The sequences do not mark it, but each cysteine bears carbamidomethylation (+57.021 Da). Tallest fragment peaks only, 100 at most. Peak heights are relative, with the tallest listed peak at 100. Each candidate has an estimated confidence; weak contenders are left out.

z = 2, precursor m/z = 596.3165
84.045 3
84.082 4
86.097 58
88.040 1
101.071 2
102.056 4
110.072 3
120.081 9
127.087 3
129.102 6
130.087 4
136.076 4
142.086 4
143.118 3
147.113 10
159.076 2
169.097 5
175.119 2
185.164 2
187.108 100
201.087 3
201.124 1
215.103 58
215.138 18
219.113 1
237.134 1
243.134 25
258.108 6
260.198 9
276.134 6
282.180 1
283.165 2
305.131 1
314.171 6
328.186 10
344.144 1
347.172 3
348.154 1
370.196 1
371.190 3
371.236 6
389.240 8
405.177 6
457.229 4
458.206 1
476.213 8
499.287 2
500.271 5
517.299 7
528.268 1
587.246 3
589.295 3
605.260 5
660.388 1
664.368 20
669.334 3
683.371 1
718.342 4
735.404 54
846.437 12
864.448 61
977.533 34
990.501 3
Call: DVIEAFQELK
Confidence: very high
Calculated mass: 1190.6183 Da
Mass error: +0.1 ppm
Share of listed intensity explained: 89%
Source protein: non-reducing end alpha-L-arabinofuranosidase (BJF96_g8232, A0A2J8BUM0)
Protein positions: 62-71
Order not shown by the fragments: D1-V2
Labelled peaks:
187.11 a2
864.45 y7
86.10 imm(L/I)
215.10 b2
735.40 y6
977.53 y8
243.13 int. IE
664.37 y5
215.14 int. IE-CO
846.44 y7-H2O
328.19 b3
147.11 y1
260.20 y2
120.08 imm(F)
476.21 int. EAFQ
389.24 y3
517.30 y4
314.17 int. IEA
405.18 int. FQE
258.11 int. QE
276.13 int. FQ
129.10 y1-H2O
500.27 y4-NH3
84.08 imm(K-NH3)
130.09 y1-NH3
457.23 b4
102.06 imm(E)
347.17 int. AFQ
201.09 int. EA
84.05 imm(E-H2O)
101.07 imm(Q)
499.29 y4-H2O
528.27 b5
88.04 a1
348.15 int. EAF
219.11 int. AF

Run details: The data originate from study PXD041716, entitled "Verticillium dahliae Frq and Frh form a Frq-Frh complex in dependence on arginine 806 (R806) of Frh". The material is from Verticillium dahliae JR2. Sample details: strain: JR2; material: mycelium; medium: simulated xylem medium; time: 2 days; extract: GFP pull-down eluate. Protease: trypsin. The mass spectrometer used for acquisition was Q Exactive HF. Processing: isotope clusters collapsed and converted to charge 1; other peaks left as measured.